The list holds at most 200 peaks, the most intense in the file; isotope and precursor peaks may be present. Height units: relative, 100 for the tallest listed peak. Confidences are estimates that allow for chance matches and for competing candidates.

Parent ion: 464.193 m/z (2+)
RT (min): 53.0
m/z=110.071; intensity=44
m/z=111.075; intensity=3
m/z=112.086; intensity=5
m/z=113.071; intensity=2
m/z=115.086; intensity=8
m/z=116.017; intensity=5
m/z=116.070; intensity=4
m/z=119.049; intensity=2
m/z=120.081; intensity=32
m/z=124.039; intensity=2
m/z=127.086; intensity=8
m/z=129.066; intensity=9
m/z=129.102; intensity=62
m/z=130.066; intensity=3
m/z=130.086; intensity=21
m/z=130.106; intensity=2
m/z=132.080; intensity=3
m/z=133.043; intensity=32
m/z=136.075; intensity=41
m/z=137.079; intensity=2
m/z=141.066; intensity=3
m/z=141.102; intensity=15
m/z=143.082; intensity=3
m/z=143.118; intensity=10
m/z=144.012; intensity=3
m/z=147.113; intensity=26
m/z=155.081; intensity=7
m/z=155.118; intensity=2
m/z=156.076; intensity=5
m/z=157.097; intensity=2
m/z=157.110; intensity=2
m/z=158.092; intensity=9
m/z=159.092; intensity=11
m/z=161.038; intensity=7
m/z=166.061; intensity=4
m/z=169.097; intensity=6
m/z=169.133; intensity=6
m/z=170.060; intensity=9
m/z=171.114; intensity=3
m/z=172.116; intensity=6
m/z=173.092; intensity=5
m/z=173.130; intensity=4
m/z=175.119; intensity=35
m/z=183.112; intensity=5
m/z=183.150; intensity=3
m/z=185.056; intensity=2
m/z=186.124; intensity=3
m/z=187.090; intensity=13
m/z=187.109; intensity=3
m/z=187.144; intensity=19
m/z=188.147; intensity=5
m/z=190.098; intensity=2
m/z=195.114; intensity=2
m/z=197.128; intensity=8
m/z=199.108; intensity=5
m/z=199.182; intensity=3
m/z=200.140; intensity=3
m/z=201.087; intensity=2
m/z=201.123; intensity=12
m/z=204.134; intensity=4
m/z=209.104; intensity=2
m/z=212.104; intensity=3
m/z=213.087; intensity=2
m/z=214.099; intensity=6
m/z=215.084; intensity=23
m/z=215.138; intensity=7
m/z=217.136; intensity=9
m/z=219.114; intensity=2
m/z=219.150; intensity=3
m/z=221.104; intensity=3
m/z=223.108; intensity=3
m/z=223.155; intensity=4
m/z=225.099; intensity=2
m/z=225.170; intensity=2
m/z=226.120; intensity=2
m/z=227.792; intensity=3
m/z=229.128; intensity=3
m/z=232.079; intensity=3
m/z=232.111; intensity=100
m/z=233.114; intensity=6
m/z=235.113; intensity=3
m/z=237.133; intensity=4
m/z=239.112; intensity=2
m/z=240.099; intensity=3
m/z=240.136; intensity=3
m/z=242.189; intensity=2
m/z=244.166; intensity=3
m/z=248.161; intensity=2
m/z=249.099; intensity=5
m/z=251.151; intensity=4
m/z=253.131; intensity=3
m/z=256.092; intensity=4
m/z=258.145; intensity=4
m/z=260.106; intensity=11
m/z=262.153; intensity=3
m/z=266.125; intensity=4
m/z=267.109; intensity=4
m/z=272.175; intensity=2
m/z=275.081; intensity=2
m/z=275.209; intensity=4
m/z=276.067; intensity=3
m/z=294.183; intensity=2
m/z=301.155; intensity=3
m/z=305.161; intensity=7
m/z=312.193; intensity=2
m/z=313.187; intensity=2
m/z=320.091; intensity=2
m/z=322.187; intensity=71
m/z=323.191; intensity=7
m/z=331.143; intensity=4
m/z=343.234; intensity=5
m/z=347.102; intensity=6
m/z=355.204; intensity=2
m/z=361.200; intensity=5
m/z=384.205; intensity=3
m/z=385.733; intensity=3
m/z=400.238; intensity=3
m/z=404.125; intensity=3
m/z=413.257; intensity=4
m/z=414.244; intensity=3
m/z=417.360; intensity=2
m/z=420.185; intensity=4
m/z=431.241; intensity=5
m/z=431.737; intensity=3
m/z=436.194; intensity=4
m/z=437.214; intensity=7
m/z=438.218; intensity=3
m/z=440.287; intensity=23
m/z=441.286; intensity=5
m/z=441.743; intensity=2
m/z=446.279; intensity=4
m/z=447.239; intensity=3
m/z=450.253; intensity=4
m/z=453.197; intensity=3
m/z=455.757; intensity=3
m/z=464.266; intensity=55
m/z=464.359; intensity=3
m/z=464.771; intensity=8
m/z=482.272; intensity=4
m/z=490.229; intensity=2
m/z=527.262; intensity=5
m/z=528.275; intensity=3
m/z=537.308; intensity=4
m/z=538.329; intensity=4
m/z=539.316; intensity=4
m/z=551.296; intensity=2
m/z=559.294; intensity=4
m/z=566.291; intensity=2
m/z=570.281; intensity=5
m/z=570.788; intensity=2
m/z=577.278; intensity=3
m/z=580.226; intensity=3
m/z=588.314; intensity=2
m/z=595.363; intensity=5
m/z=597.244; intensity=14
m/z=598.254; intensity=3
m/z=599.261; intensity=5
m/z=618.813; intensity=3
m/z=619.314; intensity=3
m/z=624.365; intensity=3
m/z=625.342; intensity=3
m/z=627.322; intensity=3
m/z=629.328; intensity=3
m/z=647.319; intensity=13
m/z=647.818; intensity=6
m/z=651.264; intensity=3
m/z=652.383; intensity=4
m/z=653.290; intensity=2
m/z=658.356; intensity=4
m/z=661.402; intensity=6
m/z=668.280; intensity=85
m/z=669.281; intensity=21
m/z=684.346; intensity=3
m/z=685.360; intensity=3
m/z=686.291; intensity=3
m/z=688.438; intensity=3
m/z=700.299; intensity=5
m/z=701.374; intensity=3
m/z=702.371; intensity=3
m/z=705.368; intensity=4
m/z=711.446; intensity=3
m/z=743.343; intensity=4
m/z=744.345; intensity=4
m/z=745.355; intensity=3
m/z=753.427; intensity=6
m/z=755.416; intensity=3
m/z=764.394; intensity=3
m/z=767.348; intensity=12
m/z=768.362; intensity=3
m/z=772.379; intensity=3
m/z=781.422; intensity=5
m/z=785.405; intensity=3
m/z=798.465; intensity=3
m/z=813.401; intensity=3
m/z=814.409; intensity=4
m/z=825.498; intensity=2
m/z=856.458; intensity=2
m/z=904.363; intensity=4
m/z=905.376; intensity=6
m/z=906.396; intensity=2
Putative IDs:
1) C(cam)VAC(cam)DFR | 99%
Formula: C37H58N12O12S2 | Monoisotopic mass: 926.3739 Da | Matched intensity: 33% | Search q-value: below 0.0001 | From protein: Cilia- and flagella-associated protein 418 (Cfap418, Q3UJP5) | Position in protein: 134-140 | Order not fixed by the main ion series: none
What each peak is: 175.12 y1 +R; 322.19 y2 +F; 437.21 y3 +D; 597.24 y4 +C(cam); 668.28 y5 +A; 767.35 y6 +V; 260.11 b2 +C(cam)V; 331.14 b3 +A; 157.11 y1-H2O; 158.09 y1-NH3; 305.16 y2-NH3; 420.19 y3-NH3; 133.04 a1; 232.11 a2; 347.10 internal-AC(cam)D; 112.09 imm R-NH3; 120.08 imm F; 233.11 a2+i; 323.19 y2+i; 438.22 y3+i; 669.28 y5+i

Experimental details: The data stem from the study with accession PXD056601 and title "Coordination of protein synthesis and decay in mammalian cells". The sample was taken from Mus musculus. The digesting enzyme was trypsin. The spectra come from Orbitrap Exploris 480, and fragmentation was by HCD.